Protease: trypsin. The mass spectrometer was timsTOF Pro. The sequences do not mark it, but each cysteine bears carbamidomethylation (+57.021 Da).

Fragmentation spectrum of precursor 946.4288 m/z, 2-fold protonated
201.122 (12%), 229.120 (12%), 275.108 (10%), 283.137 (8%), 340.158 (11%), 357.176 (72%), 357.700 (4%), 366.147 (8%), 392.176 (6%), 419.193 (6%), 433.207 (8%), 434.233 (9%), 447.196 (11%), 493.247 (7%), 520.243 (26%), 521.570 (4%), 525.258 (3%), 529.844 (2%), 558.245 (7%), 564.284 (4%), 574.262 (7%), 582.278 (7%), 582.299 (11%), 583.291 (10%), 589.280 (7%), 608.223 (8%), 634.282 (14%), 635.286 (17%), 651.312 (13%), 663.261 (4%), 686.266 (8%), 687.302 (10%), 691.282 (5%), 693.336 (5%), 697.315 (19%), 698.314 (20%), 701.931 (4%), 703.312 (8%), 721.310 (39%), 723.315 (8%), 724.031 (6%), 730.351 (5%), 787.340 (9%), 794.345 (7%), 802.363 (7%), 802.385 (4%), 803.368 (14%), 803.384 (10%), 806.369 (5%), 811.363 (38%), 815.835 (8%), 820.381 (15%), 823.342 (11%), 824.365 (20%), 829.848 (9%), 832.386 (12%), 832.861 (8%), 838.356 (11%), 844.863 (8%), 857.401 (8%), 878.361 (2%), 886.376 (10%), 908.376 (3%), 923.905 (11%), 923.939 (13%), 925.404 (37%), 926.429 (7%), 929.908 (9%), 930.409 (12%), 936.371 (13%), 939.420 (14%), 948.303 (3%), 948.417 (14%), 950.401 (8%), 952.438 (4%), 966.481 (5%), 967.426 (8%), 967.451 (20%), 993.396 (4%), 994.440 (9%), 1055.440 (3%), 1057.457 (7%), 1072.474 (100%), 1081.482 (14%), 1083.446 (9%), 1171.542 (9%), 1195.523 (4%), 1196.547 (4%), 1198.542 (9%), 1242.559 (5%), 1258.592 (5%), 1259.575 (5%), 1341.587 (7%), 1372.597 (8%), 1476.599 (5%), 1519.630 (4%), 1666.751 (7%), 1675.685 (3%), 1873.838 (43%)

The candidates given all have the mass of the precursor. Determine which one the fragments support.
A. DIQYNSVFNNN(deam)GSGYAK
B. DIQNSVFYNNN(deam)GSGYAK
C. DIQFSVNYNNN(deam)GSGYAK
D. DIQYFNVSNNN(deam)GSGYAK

A: DIQYNSVFNNN(deam)GSGYAK.

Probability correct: 98%
Peak annotations: 1072.474 [y10], 357.176 [b3], 721.310 [b6], 811.363 [y8], 925.404 [y9], 520.243 [b4], 967.451 [b8], 697.315 [y7], 820.381 [b7], 634.282 [b5], 803.368 [b7-NH3], 1081.482 [b9], 832.386 [y15++], 201.122 [a2], 229.120 [b2], 1171.542 [y11], 1372.597 [y13], 703.312 [b6-H2O], 802.363 [b7-H2O], 794.345 [y8-NH3], 582.278 [y6], 1258.592 [y12], 564.284 [y6-H2O], 1195.523 [b10], 525.258 [y5], 908.376 [y9-NH3], 1055.440 [y10-NH3]